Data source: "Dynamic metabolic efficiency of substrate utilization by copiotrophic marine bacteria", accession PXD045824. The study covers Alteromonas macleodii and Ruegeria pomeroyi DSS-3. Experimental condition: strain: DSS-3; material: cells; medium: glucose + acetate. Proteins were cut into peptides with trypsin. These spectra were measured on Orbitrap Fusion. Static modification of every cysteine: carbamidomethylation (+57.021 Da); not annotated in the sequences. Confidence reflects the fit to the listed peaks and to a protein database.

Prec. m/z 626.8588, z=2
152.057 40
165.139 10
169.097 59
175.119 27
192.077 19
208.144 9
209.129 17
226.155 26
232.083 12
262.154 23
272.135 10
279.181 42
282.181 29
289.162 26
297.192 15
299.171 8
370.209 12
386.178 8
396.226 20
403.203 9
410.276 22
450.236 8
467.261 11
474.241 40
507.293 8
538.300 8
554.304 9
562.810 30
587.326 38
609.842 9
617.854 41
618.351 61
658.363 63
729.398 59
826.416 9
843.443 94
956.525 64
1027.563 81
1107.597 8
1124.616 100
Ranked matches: {"KPALNAAIANNR": 0.99}
Modified residues: none
Precursor error: -1.4 ppm
Bond coverage: 11 of 11
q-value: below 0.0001
Stretches of unproven order: none
Labelled peaks:
mz,ion
169.10,internal PA
175.12,y1
208.14,b2-18
209.13,b2-17
226.16,b2
272.14,y2-17
279.18,b3-18
282.18,internal PAL
289.16,y2
297.19,b3
299.17,internal ALN
370.21,internal ALNA
386.18,y3-17
396.23,internal PALN
403.20,y3
410.28,b4
467.26,internal PALNA
474.24,y4
507.29,b5-17
538.30,internal PALNAA
554.30,y11-17^2
562.81,y11^2
587.33,y5
617.85,p-18^2
618.35,p-17^2
658.36,y6
729.40,y7
826.42,y8-17
843.44,y8
956.53,y9
1027.56,y10
1107.60,y11-17
1124.62,y11